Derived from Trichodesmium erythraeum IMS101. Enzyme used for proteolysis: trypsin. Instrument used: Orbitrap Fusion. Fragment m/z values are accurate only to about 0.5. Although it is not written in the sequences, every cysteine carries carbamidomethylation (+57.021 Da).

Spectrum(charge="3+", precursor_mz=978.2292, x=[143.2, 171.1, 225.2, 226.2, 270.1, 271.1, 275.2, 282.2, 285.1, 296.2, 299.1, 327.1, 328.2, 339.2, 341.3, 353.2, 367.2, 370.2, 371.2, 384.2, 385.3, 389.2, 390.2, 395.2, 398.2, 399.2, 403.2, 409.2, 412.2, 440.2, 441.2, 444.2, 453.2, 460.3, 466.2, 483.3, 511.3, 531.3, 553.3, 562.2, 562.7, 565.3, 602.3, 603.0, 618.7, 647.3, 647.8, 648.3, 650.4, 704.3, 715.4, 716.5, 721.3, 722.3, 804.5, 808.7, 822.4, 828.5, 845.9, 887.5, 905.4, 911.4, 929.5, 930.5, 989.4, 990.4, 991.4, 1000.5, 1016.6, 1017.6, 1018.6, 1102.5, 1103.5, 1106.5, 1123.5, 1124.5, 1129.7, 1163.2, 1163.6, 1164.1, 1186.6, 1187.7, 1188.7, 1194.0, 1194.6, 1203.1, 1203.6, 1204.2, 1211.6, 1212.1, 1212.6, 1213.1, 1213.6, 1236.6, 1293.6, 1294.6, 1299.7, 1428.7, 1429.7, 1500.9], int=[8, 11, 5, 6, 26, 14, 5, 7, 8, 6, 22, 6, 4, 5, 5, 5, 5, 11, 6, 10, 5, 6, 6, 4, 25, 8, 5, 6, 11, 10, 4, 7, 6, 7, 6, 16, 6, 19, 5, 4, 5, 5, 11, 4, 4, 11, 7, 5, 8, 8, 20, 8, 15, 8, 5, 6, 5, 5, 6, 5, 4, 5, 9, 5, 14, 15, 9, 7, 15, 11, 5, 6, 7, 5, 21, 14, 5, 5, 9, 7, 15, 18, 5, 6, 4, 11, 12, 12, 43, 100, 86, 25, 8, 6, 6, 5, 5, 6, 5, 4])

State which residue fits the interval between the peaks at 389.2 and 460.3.
gap=71.1; residue=alanine (A); residue mass=71.0

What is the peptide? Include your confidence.
GIVIGAPPSTGPIATTAEIGISTILAAANKK
How sure: 99%

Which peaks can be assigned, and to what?
y2 275.2 | y3 389.2 | y4 460.3 | y5 531.3 | y6 602.3 | y7 715.4 | y8 828.5 | y9 929.5 | y10 1016.6 | y11 1129.7 | y11++ 565.3 | y12 1186.6 | y13 1299.7 | y13++ 650.4 | y24++ 1163.6 | y25++ 1212.1 | b2 171.1 | b3 270.1 | b5 440.2 | b6 511.3 | a2 143.2 | a5 412.2 | a6 483.3 | y25-NH3++ or y25-H2O++ 1203.1 | y7 iso1 716.5 | y9 iso1 930.5 | y10 iso1 1017.6

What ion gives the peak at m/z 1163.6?
The ion observed at m/z 1163.6 is y24++. It represents the last 24 residues (PSTGPIATTAEIGISTILAAANKK), charge 2+.

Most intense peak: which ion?
m/z 1212.1 represents y25++, namely the last 25 residues (PPSTGPIATTAEIGISTILAAANKK), charge 2+.

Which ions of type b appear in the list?
b2, b3, b5 and b6.

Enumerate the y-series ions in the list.
y2, y3, y4, y5, y6, y7, y8, y9, y10, y11, y12, y13, y24 and y25.